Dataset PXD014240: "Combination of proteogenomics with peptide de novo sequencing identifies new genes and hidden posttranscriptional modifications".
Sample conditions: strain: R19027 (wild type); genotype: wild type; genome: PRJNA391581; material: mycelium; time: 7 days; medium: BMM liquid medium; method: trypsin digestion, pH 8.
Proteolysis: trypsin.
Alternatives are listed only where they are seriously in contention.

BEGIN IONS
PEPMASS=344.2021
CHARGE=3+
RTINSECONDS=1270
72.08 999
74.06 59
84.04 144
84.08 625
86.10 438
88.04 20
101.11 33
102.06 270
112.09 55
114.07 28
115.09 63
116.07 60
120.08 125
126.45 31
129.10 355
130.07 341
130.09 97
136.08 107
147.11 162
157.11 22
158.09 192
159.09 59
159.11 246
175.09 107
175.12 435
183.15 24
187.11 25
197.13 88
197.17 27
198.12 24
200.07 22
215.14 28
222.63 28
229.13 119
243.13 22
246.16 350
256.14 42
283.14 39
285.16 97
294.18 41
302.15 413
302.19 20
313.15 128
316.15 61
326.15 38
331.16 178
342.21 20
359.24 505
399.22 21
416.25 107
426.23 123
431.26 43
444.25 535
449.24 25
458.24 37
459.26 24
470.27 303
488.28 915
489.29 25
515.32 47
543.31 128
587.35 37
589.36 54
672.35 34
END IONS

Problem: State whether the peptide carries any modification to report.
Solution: The answer is no.

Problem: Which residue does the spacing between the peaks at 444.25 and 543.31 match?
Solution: A gap of 99.06 fits valine (V), residue mass 99.07.

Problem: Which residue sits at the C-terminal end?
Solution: The residue is arginine (R).

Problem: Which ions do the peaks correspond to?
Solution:
ion	m/z
immonium V	72.08
y4+	488.28
immonium K-NH3	84.08
b4+	444.25
y3+	359.24
immonium L/I	86.10
y1+	175.12
y2+	246.16
y4-H2O+	470.27
immonium E	102.06
y1-NH3+	158.09
b3+	331.16
immonium E-H2O	84.04
b3-H2O+	313.15
b5+	543.31
b4-H2O+	426.23
y2-NH3+	229.13
a4+	416.25
internal SDL	316.15
immonium R-NH3	112.09
a5+	515.32
y5++	294.18
y5+	587.35
b6+	672.35
a1+	101.11
b4++	222.63
internal EL-CO	215.14
b2-H2O+	198.12
internal EL	243.13
y1-H2O+	157.11
y3-NH3+	342.21
immonium D	88.04

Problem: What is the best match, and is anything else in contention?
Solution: KSDLVELAR
Posterior probability: 0.99

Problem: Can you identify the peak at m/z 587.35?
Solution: The peak at m/z 587.35 belongs to y5+, i.e. the last 5 residues (VELAR), charge 1+.

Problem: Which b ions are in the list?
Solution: b3, b4, b5 and b6.

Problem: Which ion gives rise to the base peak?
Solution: What appears at m/z 72.08 is immonium V, namely the immonium ion of valine.